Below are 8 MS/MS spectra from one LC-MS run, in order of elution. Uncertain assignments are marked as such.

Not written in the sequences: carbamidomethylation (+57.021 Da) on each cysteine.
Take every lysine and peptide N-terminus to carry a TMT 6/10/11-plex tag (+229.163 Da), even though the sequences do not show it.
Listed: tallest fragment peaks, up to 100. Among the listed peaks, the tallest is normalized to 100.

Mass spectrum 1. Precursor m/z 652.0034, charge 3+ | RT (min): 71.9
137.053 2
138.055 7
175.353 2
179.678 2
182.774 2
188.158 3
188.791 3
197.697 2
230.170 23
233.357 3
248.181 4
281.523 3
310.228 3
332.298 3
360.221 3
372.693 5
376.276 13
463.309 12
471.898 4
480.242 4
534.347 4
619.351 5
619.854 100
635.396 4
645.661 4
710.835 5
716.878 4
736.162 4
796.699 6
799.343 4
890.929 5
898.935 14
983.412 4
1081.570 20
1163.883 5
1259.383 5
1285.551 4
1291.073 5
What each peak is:
y1: 376.28
y2: 463.31
y3: 534.35
y4: 635.40
b4++: 372.69
b6++: 480.24
parent-H2O+++: 645.66
cleaved tag: 230.17
Match: ENRDQSAQCTASK at M+1 (confidence 99%)

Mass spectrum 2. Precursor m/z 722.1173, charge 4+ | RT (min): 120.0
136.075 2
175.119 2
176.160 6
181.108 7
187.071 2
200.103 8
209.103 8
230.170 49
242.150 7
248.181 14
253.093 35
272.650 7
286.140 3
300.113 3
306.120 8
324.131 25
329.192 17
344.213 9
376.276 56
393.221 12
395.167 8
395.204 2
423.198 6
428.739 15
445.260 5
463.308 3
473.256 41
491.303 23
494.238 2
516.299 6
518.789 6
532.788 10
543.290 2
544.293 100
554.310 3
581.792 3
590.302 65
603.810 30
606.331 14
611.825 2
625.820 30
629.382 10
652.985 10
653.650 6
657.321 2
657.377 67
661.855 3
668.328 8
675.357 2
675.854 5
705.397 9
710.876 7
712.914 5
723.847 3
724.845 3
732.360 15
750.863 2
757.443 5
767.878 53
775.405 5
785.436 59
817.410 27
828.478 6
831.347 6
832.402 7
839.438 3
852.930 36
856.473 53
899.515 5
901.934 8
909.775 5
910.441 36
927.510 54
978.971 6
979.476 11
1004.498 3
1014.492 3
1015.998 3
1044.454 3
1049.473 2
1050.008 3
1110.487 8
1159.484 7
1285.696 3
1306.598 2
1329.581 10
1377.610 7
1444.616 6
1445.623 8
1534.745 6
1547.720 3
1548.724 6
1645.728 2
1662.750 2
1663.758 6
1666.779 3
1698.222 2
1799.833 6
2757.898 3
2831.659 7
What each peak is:
y1: 376.28
y2: 491.30
y3: 606.33
y4: 705.40
y8++: 603.81
y9++: 668.33
y10++: 732.36
y11: 1534.75
y11++: 767.88
y12++: 817.41
y13++: 852.93
y14++: 910.44
y15++: 978.97
y15+++: 652.99
y16++: 1014.49
y17++: 1050.01
b1: 344.21
b2: 473.26
b3: 544.29
b4: 657.38
b5: 785.44
b6: 856.47
b7: 927.51
b8++: 532.79
b9++: 590.30
b10++: 625.82
b11++: 675.36
b12++: 710.88
y6-NH3: 1004.50
y10-NH3++: 723.85
y14-NH3++: 901.93
b9-NH3++: 581.79
a2: 445.26
a3: 516.30
a4: 629.38
a5: 757.44
a6: 828.48
a7: 899.52
internal AH-CO: 181.11
internal DA: 187.07
internal QA: 200.10
internal AH: 209.10
internal IQ: 242.15
internal HD: 253.09
internal DAV: 286.14
internal AHD: 324.13
internal AAHD: 395.17
internal HDAV: 423.20
cleaved tag: 230.17
b11++ iso1: 675.85
y15++ iso1: 979.48
Match: NEAIQAAHDAVAQEGQCRVDDK at M+2 (confidence 99%)

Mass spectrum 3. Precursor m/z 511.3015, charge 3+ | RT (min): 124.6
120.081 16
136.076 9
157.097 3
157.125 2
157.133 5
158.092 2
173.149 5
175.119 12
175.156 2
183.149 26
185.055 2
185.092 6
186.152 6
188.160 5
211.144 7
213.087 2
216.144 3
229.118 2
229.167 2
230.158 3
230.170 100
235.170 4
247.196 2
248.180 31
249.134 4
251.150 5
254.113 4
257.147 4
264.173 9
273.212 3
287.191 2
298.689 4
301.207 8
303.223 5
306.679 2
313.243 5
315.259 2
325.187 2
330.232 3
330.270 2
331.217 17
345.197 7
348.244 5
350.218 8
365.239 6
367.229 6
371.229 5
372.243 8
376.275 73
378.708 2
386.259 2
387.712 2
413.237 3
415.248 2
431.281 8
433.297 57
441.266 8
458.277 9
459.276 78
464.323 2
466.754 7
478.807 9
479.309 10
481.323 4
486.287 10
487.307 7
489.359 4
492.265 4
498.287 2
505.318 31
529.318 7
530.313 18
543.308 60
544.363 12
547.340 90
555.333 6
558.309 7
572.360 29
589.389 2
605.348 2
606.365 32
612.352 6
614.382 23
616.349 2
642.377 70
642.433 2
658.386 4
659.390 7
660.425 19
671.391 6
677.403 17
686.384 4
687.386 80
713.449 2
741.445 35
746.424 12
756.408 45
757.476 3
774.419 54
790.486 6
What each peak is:
y1: 376.28
y2: 433.30
y3: 547.34
y4: 660.43
y5: 757.48
b1: 331.22
b2: 459.28
b3: 572.36
b4: 687.39
b5: 774.42
y3-NH3: 530.31
b2-H2O: 441.27
b3-NH3: 555.33
b5-H2O: 756.41
a1: 303.22
a2: 431.28
a3: 544.36
a4: 659.39
a5: 746.42
internal SP-CO: 157.10
internal PL-CO: 183.15
internal SP: 185.09
internal PL: 211.14
internal ID: 229.12
internal PLN: 325.19
cleaved tag: 230.17
Match: TQIDSPLNGK at M+1 (confidence 99%)

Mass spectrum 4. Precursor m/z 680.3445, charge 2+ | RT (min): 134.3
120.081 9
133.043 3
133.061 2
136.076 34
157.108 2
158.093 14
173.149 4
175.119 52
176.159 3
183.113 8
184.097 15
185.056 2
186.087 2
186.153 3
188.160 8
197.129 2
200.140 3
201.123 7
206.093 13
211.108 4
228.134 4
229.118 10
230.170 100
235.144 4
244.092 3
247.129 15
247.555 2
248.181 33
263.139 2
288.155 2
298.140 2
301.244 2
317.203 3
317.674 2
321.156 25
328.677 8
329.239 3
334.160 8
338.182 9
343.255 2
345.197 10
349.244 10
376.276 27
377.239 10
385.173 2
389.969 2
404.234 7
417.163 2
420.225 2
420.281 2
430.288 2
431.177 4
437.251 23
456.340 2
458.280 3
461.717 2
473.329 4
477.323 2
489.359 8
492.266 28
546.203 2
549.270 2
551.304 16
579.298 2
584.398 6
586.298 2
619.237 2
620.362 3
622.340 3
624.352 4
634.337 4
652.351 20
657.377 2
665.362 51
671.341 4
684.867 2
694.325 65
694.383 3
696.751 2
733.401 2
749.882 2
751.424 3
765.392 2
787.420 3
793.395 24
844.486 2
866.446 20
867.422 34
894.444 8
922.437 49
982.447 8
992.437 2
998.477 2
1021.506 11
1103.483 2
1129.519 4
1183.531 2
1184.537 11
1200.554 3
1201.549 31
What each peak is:
y1: 175.12
y2: 338.18
y3: 437.25
y5: 665.36
y7: 867.42
y8: 982.45
b1: 377.24
b2: 492.27
b3: 579.30
b4: 694.33
b5: 793.40
b6: 922.44
b7: 1021.51
y1-H2O: 157.11
y1-NH3: 158.09
y2-NH3: 321.16
y3-NH3: 420.23
y4-NH3: 549.27
a1: 349.24
a3: 551.30
a6: 894.44
internal VE-CO: 201.12
internal VE-H2O: 211.11
internal VE: 229.12
internal VY-CO: 235.14
internal VY: 263.14
internal DSDV: 417.16
internal SDVE: 431.18
imm(F): 120.08
imm(Y): 136.08
cleaved tag: 230.17
Match: FDSDVEVYR at M+1 (confidence 99%)

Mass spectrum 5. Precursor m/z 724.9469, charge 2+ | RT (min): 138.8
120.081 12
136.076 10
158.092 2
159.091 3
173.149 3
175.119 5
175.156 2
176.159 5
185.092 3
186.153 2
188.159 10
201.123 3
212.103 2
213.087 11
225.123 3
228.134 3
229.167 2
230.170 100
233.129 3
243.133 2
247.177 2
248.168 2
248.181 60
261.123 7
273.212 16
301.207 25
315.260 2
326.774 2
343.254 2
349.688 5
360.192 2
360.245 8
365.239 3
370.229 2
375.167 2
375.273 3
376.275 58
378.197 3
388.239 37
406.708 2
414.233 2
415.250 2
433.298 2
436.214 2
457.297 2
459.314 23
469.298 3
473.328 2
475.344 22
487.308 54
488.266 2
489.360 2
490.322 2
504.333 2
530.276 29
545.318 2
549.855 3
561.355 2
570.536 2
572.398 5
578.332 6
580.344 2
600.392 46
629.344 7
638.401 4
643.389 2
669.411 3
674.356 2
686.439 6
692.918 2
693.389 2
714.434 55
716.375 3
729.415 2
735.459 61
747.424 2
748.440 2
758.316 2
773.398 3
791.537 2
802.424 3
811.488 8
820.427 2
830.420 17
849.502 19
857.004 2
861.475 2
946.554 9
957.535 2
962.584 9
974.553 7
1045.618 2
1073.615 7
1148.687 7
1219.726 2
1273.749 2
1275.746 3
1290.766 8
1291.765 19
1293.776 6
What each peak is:
y1: 376.28
y2: 475.34
y4: 735.46
y5: 849.50
y6: 962.58
y8: 1148.69
b1: 301.21
b2: 388.24
b3: 487.31
b4: 600.39
b5: 714.43
b6: 811.49
b7: 974.55
b8: 1073.62
b2-H2O: 370.23
b3-H2O: 469.30
a1: 273.21
a2: 360.25
a3: 459.31
a4: 572.40
a5: 686.44
a7: 946.55
a8: 1045.62
internal NP: 212.10
internal LN: 228.13
internal PY-CO: 233.13
internal PY: 261.12
internal PYV: 360.19
internal NPY: 375.17
internal SVLN: 414.23
imm(Y): 136.08
cleaved tag: 230.17
Match: ASVLNPYVK (confidence 99%)

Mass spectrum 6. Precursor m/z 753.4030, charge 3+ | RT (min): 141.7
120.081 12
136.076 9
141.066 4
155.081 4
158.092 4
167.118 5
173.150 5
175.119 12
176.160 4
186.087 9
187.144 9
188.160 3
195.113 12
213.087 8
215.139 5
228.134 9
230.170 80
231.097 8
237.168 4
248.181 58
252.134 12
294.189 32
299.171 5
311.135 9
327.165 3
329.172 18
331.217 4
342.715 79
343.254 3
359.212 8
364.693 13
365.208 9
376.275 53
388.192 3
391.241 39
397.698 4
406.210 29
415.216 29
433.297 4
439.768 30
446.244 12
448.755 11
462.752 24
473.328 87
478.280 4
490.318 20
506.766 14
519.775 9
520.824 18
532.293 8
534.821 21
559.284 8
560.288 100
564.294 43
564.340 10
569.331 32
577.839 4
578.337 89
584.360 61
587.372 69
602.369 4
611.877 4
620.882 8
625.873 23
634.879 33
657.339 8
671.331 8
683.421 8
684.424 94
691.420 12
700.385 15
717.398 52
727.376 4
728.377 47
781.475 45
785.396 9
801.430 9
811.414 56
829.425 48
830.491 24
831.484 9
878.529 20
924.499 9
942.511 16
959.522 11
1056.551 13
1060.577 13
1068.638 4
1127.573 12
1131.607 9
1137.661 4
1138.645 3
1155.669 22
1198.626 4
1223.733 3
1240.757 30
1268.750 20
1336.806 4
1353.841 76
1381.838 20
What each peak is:
y1: 376.28
y2: 473.33
y2++: 237.17
y3: 602.37
y4: 717.40
y6: 959.52
y7: 1060.58
y8: 1131.61
y13++: 801.43
b1: 359.21
b2: 446.24
b3: 560.29
b4: 657.34
b5: 728.38
b6: 829.43
b7: 942.51
b8: 1056.55
b10: 1198.63
y3-H2O: 584.36
b6-H2O: 811.41
b7-H2O: 924.50
a1: 331.22
a3: 532.29
a5: 700.39
internal INA: 299.17
internal ATEL: 415.22
cleaved tag: 230.17
Match: ESNPATINAATELDT(+27.99)PK (confidence 90%)

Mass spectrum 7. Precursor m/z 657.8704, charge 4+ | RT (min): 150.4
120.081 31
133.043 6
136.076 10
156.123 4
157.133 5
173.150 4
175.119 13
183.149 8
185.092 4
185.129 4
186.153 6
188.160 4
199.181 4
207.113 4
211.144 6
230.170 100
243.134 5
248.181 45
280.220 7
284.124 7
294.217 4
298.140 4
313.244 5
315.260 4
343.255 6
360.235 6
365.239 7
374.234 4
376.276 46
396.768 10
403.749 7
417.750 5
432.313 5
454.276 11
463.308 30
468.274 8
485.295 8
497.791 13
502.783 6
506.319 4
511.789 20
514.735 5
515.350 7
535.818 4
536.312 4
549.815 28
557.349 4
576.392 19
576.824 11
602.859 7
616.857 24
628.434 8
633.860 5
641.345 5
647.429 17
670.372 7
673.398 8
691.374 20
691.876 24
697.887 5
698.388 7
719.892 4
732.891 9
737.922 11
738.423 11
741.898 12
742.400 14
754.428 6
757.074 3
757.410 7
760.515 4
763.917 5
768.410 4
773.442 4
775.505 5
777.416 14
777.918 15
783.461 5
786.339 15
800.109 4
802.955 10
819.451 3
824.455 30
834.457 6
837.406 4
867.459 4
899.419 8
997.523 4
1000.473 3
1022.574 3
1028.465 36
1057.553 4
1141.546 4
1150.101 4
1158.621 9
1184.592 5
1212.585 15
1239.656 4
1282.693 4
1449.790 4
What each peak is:
y1: 376.28
y4++: 396.77
y7++: 576.82
y8++: 641.35
y9++: 697.89
y10++: 754.43
y11++: 802.96
b1++: 294.22
b2++: 374.23
b3++: 417.75
b4++: 468.27
b5: 1022.57
b5++: 511.79
b7++: 616.86
b8++: 673.40
b9++: 737.92
b10++: 773.44
y2-NH3: 515.35
y3-NH3: 628.43
y4-NH3: 775.51
b5-H2O++: 502.78
imm(F): 120.08
imm(C(cam)): 133.04
cleaved tag: 230.17
y9++ iso1: 698.39
b9++ iso1: 738.42
Match: KCSTSPLLEACEFLRK at M+2 (confidence 99%)

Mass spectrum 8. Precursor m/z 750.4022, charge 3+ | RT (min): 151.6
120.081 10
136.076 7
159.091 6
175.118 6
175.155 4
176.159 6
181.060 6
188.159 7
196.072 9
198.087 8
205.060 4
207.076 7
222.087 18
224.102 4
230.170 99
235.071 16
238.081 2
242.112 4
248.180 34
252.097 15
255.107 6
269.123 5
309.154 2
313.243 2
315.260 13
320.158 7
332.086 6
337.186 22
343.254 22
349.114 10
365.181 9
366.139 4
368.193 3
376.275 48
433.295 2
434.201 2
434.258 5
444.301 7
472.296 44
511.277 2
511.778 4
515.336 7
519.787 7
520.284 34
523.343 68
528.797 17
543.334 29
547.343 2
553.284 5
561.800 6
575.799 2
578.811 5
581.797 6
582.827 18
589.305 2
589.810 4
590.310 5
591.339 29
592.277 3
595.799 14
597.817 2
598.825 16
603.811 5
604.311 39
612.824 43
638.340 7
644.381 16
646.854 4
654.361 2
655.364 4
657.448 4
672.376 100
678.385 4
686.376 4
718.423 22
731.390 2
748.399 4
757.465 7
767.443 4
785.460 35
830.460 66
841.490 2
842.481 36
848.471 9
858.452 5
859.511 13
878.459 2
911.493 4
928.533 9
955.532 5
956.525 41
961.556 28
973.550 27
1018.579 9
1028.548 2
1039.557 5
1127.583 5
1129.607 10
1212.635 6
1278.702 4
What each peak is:
y1: 376.28
y2: 523.34
y5: 848.47
y6: 961.56
y7: 1018.58
b1: 343.25
b2: 472.30
b3: 543.33
b4: 672.38
b5: 785.46
b6: 842.48
b7: 956.53
y4-H2O: 731.39
y5-H2O: 830.46
y8-NH3: 1129.61
b4-H2O: 654.36
b5-H2O: 767.44
b8-CH4SO: 1039.56
a1: 315.26
a2: 444.30
a3: 515.34
a4: 644.38
a5: 757.47
a7: 928.53
imm(F): 120.08
cleaved tag: 230.17
Match: LEAELGNM(+15.99)QGLVED(-18.01)FK (confidence 60%); alternatively LEAELGNM(+15.99)QGLVE(-18.01)DFK (confidence 25%)

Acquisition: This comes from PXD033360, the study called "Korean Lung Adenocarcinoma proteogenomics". Organism of origin: Homo sapiens. Conditions of this sample: material: lung tissue; clinical group: never-smoker lung adenocarcinoma without EGFR or ALK alteration; extract: tryptic peptides, high-pH reversed-phase fraction, global proteome; fraction: 21. Proteins were proteolysed with trypsin. Data were collected with HCD fragmentation on Q Exactive.